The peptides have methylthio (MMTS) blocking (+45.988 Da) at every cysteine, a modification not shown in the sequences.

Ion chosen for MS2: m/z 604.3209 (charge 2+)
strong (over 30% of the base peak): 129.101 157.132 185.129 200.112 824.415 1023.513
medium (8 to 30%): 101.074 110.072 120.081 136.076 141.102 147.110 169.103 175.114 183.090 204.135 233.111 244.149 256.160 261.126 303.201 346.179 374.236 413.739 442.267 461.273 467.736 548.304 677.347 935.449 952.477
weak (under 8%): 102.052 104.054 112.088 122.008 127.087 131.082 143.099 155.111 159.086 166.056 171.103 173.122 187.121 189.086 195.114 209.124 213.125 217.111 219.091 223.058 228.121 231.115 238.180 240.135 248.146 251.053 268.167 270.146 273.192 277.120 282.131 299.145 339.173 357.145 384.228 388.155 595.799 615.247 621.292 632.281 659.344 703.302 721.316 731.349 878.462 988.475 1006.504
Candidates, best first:
- AIAQFESSAVGK, 99%
Molecular formula: C53H86N14O18
Theoretical neutral mass: 1206.6245 Da
Precursor mass error: +2.3 ppm
Matched intensity: 56%
Bonds covered: 10 of 11
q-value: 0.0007
Taxon: Gallus gallus
Measured neutral mass: 1206.627 Da
Termini: one end was not made by the enzyme
Order taken from the database: A1-I2
Peak identities: 147.110: y1; 204.135: y2; 303.201: y3; 374.236: y4; 461.273: y5; 548.304: y6; 677.347: y7; 339.173: y7(2+); 824.415: y8; 952.477: y9; 1023.513: y10; 185.129: b2; 384.228: b4; 129.101: y1-H2O; 659.344: y7-H2O; 935.449: y9-NH3; 467.736: y9-H2O(2+); 1006.504: y10-NH3; 157.132: a2; 595.799: precursor-NH3(2+); 277.120: internal FE; 120.081: imm. F

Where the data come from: The origin of the sample is Gallus gallus. Sample details: strain: specific-pathogen-free White Leghorn; material: spleen; time: 4 days post-infection. Digestion protease: trypsin. The mass spectrometer used for acquisition was Q Exactive.